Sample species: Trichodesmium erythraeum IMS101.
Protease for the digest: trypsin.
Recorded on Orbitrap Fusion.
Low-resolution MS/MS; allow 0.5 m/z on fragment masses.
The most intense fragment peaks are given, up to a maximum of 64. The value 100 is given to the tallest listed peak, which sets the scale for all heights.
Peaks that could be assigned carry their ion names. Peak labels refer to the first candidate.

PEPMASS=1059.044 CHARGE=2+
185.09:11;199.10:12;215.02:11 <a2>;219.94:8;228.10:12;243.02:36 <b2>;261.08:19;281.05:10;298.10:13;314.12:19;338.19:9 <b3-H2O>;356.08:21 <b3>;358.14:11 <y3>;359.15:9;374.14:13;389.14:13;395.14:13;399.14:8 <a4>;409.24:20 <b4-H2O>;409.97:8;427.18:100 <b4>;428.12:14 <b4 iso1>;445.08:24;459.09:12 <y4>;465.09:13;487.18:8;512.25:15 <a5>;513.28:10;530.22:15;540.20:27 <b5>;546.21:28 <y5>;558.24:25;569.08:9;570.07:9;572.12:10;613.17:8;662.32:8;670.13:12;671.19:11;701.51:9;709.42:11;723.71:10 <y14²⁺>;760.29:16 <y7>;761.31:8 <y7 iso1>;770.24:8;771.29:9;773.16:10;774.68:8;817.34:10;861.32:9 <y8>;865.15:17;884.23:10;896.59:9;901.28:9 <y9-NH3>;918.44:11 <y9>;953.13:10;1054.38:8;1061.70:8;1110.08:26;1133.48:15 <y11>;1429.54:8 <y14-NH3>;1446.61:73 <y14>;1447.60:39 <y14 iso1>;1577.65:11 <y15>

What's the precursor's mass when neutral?
Multiplying (m/z − 1.00728) by 2 gives a neutral mass of 2116.073 Da.

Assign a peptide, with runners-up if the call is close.
ELIALMPTDNTGTTISTNPK, 99%

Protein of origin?
DUF928 domain-containing protein (Tery_4586, Q10W12), residues 78 to 97.